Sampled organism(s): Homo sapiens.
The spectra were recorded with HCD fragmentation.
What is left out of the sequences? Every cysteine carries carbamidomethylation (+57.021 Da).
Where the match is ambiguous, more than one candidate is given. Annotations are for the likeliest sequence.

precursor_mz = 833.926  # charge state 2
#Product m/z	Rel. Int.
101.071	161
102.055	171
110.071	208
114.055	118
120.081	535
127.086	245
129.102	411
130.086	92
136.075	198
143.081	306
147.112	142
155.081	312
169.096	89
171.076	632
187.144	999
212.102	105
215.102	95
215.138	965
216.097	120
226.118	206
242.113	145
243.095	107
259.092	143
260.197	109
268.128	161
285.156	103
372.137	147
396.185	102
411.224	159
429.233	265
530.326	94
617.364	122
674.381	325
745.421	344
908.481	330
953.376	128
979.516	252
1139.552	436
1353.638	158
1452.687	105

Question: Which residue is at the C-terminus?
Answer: K, lysine.

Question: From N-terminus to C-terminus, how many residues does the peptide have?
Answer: 16 residues in total.

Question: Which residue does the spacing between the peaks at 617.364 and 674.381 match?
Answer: The residue mass of glycine (G) is 57.021, which matches the gap of 57.017.

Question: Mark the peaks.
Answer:
y1: 147.112
y2: 260.197
y5: 530.326
y6: 617.364
y7: 674.381
y8: 745.421
y9: 908.481
y10: 979.516
y11: 1139.552
y13: 1353.638
b2: 215.138
b4: 429.233
y1-H2O: 129.102
y1-NH3: 130.086
b4-H2O: 411.224
a2: 187.144
int VD: 215.102
int AGS: 216.097
immonium Y: 136.075

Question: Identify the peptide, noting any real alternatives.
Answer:
1. TLVDVCAYAGSGNVLK: very high

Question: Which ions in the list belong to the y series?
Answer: y1, y2, y5, y6, y7, y8, y9, y10, y11 and y13.

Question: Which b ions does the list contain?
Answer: b2 and b4.